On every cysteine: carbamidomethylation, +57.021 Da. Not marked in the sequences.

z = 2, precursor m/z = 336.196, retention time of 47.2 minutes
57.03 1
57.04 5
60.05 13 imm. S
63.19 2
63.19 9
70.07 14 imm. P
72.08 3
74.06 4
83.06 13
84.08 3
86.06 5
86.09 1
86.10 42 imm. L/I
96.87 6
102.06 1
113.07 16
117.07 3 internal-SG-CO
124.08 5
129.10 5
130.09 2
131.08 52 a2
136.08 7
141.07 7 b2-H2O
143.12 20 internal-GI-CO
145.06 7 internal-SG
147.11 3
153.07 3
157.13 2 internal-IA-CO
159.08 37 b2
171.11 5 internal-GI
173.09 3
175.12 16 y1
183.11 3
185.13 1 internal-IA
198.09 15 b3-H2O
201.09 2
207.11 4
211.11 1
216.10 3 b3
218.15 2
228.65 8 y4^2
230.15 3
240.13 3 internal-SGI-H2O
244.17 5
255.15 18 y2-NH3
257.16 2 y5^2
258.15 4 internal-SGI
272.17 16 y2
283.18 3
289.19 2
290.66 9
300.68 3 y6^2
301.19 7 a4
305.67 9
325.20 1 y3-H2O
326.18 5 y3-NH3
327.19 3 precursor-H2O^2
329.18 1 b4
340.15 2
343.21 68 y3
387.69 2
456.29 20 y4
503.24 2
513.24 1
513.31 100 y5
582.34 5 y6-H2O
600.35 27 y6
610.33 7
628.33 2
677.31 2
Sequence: ASGIAPR
Confidence: 0.99
Mods: none | Molecular formula: C28H50N10O9 | Backbone bonds with an ion: 6 of 6 | Peptide ends: one end was not made by the enzyme | Order not shown by the fragments: none

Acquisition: Sample details: organism: Synechococcus; treatment: cyanophage infection. The digest was prepared with trypsin. MS instrument: Q Exactive | fragmentation: HCD.